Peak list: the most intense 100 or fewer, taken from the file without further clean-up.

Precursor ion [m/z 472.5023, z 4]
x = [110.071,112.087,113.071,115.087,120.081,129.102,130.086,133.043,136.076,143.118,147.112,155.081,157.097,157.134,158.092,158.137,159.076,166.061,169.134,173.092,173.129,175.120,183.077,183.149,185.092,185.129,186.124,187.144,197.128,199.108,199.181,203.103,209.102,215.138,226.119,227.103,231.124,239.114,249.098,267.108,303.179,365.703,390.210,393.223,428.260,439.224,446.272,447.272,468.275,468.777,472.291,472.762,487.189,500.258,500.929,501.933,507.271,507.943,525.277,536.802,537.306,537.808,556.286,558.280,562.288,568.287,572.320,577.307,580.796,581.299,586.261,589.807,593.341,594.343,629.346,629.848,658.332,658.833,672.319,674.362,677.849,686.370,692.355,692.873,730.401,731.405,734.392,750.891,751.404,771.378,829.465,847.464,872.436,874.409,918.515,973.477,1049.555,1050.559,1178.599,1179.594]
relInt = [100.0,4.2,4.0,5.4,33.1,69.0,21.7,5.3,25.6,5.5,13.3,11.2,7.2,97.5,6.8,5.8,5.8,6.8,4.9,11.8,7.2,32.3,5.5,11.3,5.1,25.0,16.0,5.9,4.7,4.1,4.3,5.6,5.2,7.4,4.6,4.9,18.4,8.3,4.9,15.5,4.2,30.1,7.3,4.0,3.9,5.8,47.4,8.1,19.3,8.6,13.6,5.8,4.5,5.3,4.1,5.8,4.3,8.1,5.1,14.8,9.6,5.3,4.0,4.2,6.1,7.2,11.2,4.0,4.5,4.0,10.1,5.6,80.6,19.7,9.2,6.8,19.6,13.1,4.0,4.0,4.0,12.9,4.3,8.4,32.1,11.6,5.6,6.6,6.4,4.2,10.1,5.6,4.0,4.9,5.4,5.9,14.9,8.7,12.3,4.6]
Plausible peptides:
#1 ALTTGKHEGYVHFGTIR | near certain
Monoisotopic mass: 1885.9799 Da
Bond coverage: 11 of 16
Stretches of unproven order: A1-L2, G5-K6, G9-Y10, T15-I16
Interpreted peaks:
| m/z | ion |
|---|---|
| 110.07 | imm H |
| 157.13 | a2 |
| 593.34 | y5 |
| 446.27 | y4 |
| 120.08 | imm F |
| 175.12 | y1 |
| 730.40 | y6 |
| 365.70 | y6^2 |
| 136.08 | imm Y |
| 185.13 | b2 |
| 594.34 | y5 iso1 |
| 658.33 | y11^2 |
| 186.12 | y3-H2O^2 |
| 267.11 | internal HE |
| 1049.56 | y9 |
| 658.83 | y11^2 iso1 |
| 1178.60 | y10 |
| 731.41 | y6 iso1 |
| 829.47 | y7 |
| 1050.56 | y9 iso1 |
| 239.11 | internal HE-CO |
| 447.27 | y4 iso1 |
| 215.14 | internal LT |
| 158.09 | y1-NH3 |
| 750.89 | y13^2 |
| 187.14 | internal LT-CO |
| 159.08 | internal TG |
| 158.14 | a2 iso1 |
| 439.22 | y11^3 |
| 589.81 | y10^2 |
| 203.10 | internal TT |
| 500.26 | b14^3 |
| 525.28 | y9^2 |
| 185.09 | internal TT-H2O |
| 249.10 | internal HE-H2O |
| 197.13 | internal LT-H2O |
| 1179.59 | y10 iso1 |
| 580.80 | y10-H2O^2 |
| 112.09 | imm R-NH3 |
| 500.93 | y13^3 |
| 581.30 | y10-H2O^2 iso1 |
| 428.26 | y4-H2O |

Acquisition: Recorded for this sample: run type: standard. The fragments were produced by HCD. The sample consists of synthetic peptides.